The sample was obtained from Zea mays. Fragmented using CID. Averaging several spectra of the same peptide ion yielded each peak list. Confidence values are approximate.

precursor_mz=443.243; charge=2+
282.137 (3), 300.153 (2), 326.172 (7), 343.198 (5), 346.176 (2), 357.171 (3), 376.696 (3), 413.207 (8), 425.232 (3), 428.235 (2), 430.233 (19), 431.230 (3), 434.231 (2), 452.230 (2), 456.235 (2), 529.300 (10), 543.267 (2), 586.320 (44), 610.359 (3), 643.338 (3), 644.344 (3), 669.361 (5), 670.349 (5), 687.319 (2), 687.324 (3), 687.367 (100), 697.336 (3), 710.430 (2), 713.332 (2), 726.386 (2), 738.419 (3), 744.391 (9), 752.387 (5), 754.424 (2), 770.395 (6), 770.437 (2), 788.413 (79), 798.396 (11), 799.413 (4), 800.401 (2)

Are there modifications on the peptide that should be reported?
No, nothing to report.

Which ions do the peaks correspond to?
{"y4": 430.233, "y5 +V": 529.300, "y6 +G": 586.320, "y7 +T": 687.367, "y8 +T": 788.413, "b3 +PTT": 300.153, "b4 +G": 357.171, "b5 +V": 456.235, "b6 +S": 543.267, "y4-NH3": 413.207, "y7-H2O": 669.361, "y8-H2O": 770.395, "b3-H2O": 282.137, "prec-H2O(2+)": 434.231, "y4+i": 431.230}

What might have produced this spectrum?
PTTGVSPAR (very high)

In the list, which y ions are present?
y4, y5, y6, y7 and y8.